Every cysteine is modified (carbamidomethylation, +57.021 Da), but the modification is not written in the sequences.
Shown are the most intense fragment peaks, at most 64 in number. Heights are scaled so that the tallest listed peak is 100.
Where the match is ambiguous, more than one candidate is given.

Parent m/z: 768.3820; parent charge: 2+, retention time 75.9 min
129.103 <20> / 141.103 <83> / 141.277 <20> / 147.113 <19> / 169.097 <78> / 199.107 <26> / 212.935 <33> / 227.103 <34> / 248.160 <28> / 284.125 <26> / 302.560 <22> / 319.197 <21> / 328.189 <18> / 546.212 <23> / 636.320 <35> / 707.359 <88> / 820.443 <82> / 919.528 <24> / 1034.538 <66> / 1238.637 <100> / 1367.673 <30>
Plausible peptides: {"APEGFDVLATTDATK": "firm"}
Modified residues: none | Cleavages seen: 9 of 14 | Protein: Glutamine-hydrolyzing GMP synthase (guaA, A0ACD4B9A3) | Neutral mass: 1534.749 Da
Matched peaks: 147.11 -> y1, 248.16 -> y2, 319.20 -> y3, 636.32 -> y6, 707.36 -> y7, 820.44 -> y8, 1034.54 -> y10, 1238.64 -> y12, 1367.67 -> y13, 169.10 -> b2, 129.10 -> y1-18, 141.10 -> a2, 199.11 -> int. PE-28, 227.10 -> int. PE, 284.13 -> int. PEG, 328.19 -> int. DVL

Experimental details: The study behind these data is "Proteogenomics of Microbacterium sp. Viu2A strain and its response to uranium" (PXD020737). Organism of origin: Microbacterium sp. Experimental condition: strain: Viu2A. Protein digestion was performed with trypsin. The data come from Q Exactive HF.